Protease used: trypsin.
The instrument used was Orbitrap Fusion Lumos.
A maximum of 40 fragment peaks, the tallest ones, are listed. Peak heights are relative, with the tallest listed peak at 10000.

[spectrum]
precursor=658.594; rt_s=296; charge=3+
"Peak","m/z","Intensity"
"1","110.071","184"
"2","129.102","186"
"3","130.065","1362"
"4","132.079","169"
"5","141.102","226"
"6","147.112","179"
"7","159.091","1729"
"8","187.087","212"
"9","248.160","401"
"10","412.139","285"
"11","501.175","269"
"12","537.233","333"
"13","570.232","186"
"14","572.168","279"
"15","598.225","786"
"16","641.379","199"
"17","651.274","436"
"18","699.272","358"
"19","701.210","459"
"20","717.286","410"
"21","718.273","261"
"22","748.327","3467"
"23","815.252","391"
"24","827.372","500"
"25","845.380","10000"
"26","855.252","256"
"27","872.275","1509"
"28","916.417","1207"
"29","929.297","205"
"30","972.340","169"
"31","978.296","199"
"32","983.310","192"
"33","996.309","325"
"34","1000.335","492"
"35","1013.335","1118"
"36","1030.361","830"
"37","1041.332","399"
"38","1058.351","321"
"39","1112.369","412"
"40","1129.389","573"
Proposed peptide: NC[+57.0215]HC[+57.0215]ENGWAPPNC[+57.0215]ETK
Assignment confidence: confident
Modifications: carbamidomethylation on C2, carbamidomethylation on C4 and carbamidomethylation on C13
Monoisotopic mass: 1972.7615 Da
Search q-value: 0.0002
Neutral mass: 1972.760 Da
Stretches of unproven order: N1-H3, C13-E14
Fragment matches:
| m/z | ion |
|---|---|
| 845.38 | y7 |
| 748.33 | y6 |
| 159.09 | imm W |
| 872.28 | b7 |
| 916.42 | y8 |
| 1030.36 | a8 |
| 598.23 | PPNC[+57.0215]E internal |
| 1129.39 | b9 |
| 827.37 | y7-H2O |
| 701.21 | b5 |
| 651.27 | y5 |
| 1112.37 | b9-NH3 |
| 248.16 | y2 |
| 1041.33 | b8-NH3 |
| 815.25 | b6 |
| 699.27 | PPNC[+57.0215]ET internal |
| 537.23 | y4 |
| 1058.35 | b8 |
| 412.14 | b3 |
| 572.17 | b4 |
| 501.18 | PNC[+57.0215]E internal |
| 855.25 | b7-NH3 |
| 129.10 | y1-H2O |
| 110.07 | imm H |
| 147.11 | y1 |